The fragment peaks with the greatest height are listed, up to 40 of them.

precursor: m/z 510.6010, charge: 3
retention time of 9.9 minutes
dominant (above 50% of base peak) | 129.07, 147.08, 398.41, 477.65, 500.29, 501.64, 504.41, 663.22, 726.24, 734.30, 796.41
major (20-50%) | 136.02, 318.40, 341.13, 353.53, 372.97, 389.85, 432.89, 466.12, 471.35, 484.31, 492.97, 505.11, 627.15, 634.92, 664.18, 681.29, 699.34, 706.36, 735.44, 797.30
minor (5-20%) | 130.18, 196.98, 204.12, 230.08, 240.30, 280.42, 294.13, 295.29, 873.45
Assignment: IRMVYAPTQEHGK
Confidence: 0.99
Elemental formula: C67H108N20O19S
Calculated mass: 1528.7820 Da
Precursor error: -0.6 ppm
Explained intensity: 38%
Backbone bonds with an ion: 6 of 12
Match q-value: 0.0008
Observed mass: 1528.781 Da
Stretches of unproven order: I1-V4, Y5-A6, T8-E10
Fragment assignments: 147.08 = y1, 204.12 = y2, 341.13 = y3, 699.34 = y6, 796.41 = y7, 500.29 = b4, 734.30 = b6, 129.07 = y1-H2O, 389.85 = y7-H2O++, 136.02 = imm Y, 735.44 = b6 M+1, 797.30 = y7 M+1

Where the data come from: The protein sample was treated with trypsin for digestion. These are HCD spectra acquired on Orbitrap Fusion. Fragment tolerance: 0.5 m/z.